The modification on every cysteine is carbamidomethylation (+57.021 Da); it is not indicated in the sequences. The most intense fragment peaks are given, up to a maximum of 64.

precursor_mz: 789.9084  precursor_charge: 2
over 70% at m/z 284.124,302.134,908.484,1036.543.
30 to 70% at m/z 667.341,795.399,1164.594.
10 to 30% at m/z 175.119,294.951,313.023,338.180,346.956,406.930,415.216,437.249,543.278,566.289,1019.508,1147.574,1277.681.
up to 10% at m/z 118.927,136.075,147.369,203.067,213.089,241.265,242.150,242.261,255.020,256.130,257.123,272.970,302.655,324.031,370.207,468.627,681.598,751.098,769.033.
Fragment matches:
175.12,y_1 +R
338.18,y_2 +Y
437.25,y_3 +V
566.29,y_4 +E
667.34,y_5 +T
795.40,y_6 +Q
908.48,y_7 +L
1036.54,y_8 +Q
1164.59,y_9 +Q
1277.68,y_10 +L
203.07,b_2 +DS
302.13,b_3 +V
415.22,b_4 +L
543.28,b_5 +Q
1019.51,y_8-NH3
1147.57,y_9-NH3
284.12,b_3-H2O
242.15,int. LQ
257.12,int. QQ
370.21,int. LQQ
136.08,immonium Y
Ranked matches:
- DSVLQQLQTEVYR (confidence 99%)
Modifications: none
Formula: C68H111N19O24
Protein: Insulin-like growth factor-binding protein 6 (IGFBP6, P24592)
Residues: 168-180
Protein's organism: Homo sapiens
Precursor neutral mass: 1577.802 Da
Order not shown by the fragments: D1-S2

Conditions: Taxon: Homo sapiens. Spectra were acquired by HCD fragmentation.